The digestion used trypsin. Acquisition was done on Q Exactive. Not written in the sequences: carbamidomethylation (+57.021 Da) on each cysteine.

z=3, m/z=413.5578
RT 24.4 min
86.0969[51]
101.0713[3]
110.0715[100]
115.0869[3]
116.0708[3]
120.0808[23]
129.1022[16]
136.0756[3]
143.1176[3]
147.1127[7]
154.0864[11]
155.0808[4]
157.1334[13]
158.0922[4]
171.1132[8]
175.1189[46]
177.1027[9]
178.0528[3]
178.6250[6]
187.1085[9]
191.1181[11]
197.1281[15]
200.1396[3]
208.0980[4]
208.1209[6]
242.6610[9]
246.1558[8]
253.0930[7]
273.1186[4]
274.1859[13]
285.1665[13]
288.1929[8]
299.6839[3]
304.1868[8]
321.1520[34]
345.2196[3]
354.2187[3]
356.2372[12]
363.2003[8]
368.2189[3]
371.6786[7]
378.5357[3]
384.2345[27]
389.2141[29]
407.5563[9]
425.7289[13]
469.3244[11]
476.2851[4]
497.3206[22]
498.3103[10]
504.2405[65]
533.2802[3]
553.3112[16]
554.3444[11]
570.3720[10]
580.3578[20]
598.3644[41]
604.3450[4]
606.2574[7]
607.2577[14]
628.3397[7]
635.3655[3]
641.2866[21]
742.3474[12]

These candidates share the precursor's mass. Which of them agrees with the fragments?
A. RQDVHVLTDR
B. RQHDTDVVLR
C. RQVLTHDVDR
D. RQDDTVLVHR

Pick C, RQVLTHDVDR.

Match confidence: 99%
Marked peaks: 110.0715 is Imm-H; 504.2405 is y4; 86.0969 is Imm-L/I; 175.1189 is y1; 598.3644 is b5; 321.1520 is y5^2+; 389.2141 is y3; 384.2345 is b3; 497.3206 is b4; 580.3578 is b5-18; 285.1665 is b2; 425.7289 is b7^2+; 742.3474 is y6; 356.2372 is a3; 469.3244 is a4; 570.3720 is a5; 407.5563 is precursor-18^3+; 371.6786 is y6^2+; 253.0930 is internal-HD; 158.0922 is y1-17; 273.1186 is y2-17; 368.2189 is b6^2+; 299.6839 is b5^2+; 101.0713 is Imm-Q